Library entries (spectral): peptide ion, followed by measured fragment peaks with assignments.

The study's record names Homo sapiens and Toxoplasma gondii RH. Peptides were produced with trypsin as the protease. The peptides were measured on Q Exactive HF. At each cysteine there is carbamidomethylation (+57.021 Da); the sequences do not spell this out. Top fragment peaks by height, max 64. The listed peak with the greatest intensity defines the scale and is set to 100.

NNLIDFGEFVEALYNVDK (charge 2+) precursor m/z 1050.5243
120.081 : 3 = F immonium / 129.103 : 3 = y1-H2O+ /
130.087 : 1 = y1-NH3+ / 136.076 : 2 = Y immonium /
150.824 : 1 / 175.120 : 3 /
183.150 : 1 / 184.072 : 3 /
200.140 : 4 = internal NL-CO / 201.123 : 3 /
212.067 : 7 = b2-NH3+ / 212.105 : 3 /
215.140 : 3 / 226.119 : 4 /
228.136 : 4 = internal NL / 229.094 : 35 = b2+ /
242.151 : 3 / 262.140 : 5 = y2+ /
278.115 : 4 = internal YN / 297.156 : 5 /
325.150 : 10 = b3-NH3+ / 330.399 : 5 /
342.176 : 58 = b3+ / 456.249 : 8 /
475.251 : 20 = y4+ / 520.234 : 9 /
535.346 : 9 / 562.252 : 11 /
602.781 : 12 / 638.316 : 24 = y5+ /
646.034 : 16 / 709.268 : 21 /
746.381 : 21 / 751.394 : 27 = y6+ /
806.133 : 22 / 822.434 : 66 = y7+ /
848.090 : 21 / 943.532 : 33 /
951.485 : 63 = y8+ / 956.227 : 43 /
987.118 : 28 / 1383.654 : 100 = y12+ /
1530.714 : 65
How sure: 0.99

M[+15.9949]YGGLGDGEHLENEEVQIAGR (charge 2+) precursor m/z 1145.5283
138.055 : 1 / 175.120 : 1 = y1+ /
204.087 : 1 / 232.141 : 1 = y2+ /
283.111 : 1 = a2+ / 303.178 : 3 = y3+ /
361.150 : 1 = b4-CH4SO+ / 366.140 : 1 /
368.127 : 1 = b3+ / 393.213 : 1 /
416.262 : 3 = y4+ / 428.166 : 2 /
485.189 : 2 / 510.236 : 1 /
544.320 : 9 = y5+ / 572.222 : 5 /
623.234 : 2 / 628.271 : 1 /
643.389 : 8 = y6+ / 697.860 : 7 = y12++ /
710.273 : 3 / 719.408 : 2 /
772.433 : 10 = y7+ / 790.889 : 11 = y14++ /
836.403 : 2 / 848.395 : 4 = y15++ /
876.909 : 10 = y16++ / 886.380 : 15 /
901.476 : 12 = y8+ / 924.377 : 3 /
933.953 : 5 / 941.412 : 4 /
953.467 : 3 / 962.464 : 9 /
969.415 : 10 / 981.471 : 18 = y19-H2O++ /
990.478 : 25 = y19++ / 1015.520 : 27 = y9+ /
1033.425 : 5 / 1072.014 : 13 = y20++ /
1082.507 : 7 / 1092.250 : 5 /
1104.522 : 38 / 1106.880 : 7 /
1113.526 : 100 = precursor-CH4SO++ / 1126.624 : 49 /
1257.646 : 53 = y11+ / 1394.701 : 44 = y12+ /
1580.762 : 44 = y14+ / 1752.803 : 36 = y16+
How sure: 0.99

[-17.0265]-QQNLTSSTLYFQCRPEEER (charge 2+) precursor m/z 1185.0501
138.055 : 1 / 175.120 : 5 = y1+ /
240.098 : 2 = b2+ / 304.162 : 12 = y2+ /
337.117 : 1 = b3-NH3+ / 354.142 : 19 = b3+ /
433.206 : 11 = y3+ / 439.231 : 8 = a4+ /
467.226 : 13 = b4+ / 550.264 : 10 = b5-H2O+ /
568.274 : 23 = b5+ / 619.285 : 4 /
637.297 : 18 = b6-H2O+ / 655.311 : 5 = b6+ /
659.301 : 36 = y5+ / 707.315 : 5 = y10++ /
798.379 : 7 = y6-NH3+ / 807.370 : 10 /
814.379 : 5 = y12++ / 938.464 : 12 = b9-H2O+ /
958.410 : 17 = y7-NH3+ / 973.508 : 45 /
1043.492 : 8 / 1069.446 : 11 /
1086.467 : 33 = y8-NH3+ / 1088.519 : 15 /
1163.036 : 56 / 1167.576 : 42 /
1176.040 : 100 = precursor-H2O++ / 1190.554 : 12 /
1233.543 : 57 = y9-NH3+ / 1353.600 : 16 /
1396.605 : 54 = y10-NH3+ / 1509.701 : 24 /
1610.748 : 21 / 1697.782 : 30 /
1710.800 : 49 = b14+ / 1784.805 : 39 = y14-NH3+ /
1936.917 : 41 / 2065.959 : 41
How sure: 0.99